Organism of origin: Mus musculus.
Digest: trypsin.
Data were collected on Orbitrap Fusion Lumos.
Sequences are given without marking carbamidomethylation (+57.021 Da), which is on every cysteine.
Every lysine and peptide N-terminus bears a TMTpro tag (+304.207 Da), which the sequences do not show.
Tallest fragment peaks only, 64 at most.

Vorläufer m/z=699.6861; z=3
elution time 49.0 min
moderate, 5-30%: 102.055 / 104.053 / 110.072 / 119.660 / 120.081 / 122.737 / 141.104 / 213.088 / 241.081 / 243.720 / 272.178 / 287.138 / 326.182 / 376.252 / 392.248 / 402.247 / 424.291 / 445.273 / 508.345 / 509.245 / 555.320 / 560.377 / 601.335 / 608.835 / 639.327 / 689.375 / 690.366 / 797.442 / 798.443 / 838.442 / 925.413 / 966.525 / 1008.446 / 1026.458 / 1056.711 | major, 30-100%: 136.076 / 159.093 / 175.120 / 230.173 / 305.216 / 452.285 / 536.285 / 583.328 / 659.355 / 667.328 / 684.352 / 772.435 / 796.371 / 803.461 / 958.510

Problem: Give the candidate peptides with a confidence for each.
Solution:
  ACMEETLWLQENIR | 0.99

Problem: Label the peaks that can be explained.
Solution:
m/z 102.055: immonium E
m/z 104.053: immonium M
m/z 159.093: immonium W
m/z 175.120: y1
m/z 305.216: intact tag
m/z 376.252: b1
m/z 402.247: y3
m/z 536.285: b2
m/z 639.327: a3
m/z 659.355: y5
m/z 667.328: b3
m/z 772.435: y6
m/z 796.371: b4
m/z 925.413: b5
m/z 958.510: y7
m/z 1008.446: b6-H2O
m/z 1026.458: b6